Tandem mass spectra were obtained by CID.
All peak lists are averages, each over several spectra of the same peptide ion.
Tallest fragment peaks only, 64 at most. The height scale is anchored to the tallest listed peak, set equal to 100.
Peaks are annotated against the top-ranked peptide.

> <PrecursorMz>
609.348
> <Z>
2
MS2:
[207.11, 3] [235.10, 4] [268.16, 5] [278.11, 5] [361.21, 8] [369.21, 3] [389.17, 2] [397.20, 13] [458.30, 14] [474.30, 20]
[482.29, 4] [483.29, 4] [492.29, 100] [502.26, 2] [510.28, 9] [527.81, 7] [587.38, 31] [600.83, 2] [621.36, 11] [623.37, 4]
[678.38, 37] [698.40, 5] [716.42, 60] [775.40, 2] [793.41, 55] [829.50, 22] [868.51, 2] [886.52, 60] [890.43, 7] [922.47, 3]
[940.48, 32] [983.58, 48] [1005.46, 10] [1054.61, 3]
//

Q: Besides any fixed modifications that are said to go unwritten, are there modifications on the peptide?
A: None to report.

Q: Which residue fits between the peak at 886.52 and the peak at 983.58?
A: Measured gap 97.06 versus residue mass 97.05: a match to proline (P).

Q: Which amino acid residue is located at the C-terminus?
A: R, arginine.

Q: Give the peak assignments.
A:
361.21: y3 +SVR
474.30: y4 +I
587.38: y5 +I
716.42: y6 +E
829.50: y7 +I
886.52: y8 +G
983.58: y9 +P
492.29: y9++
1054.61: y10 +A
527.81: y10++
235.10: b2 +YA
389.17: b4 +PG
502.26: b5 +I
698.40: y6-H2O
868.51: y8-H2O
483.29: y9-H2O++
207.11: a2
600.83: p-NH3++
268.16: internal PGI
397.20: internal PGIE
510.28: internal PGIEI
623.37: internal PGIEII

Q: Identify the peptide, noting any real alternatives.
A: YAPGIEIISVR (0.99)

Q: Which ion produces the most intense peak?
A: The peak at m/z 492.29 is y9++: the last 9 residues (PGIEIISVR), charge 2+.

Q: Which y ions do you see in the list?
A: y3, y4, y5, y6, y7, y8, y9 and y10.

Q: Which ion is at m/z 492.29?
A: The m/z 492.29 peak is y9++, meaning the last 9 residues (PGIEIISVR), charge 2+.

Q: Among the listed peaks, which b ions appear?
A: b2, b4 and b5.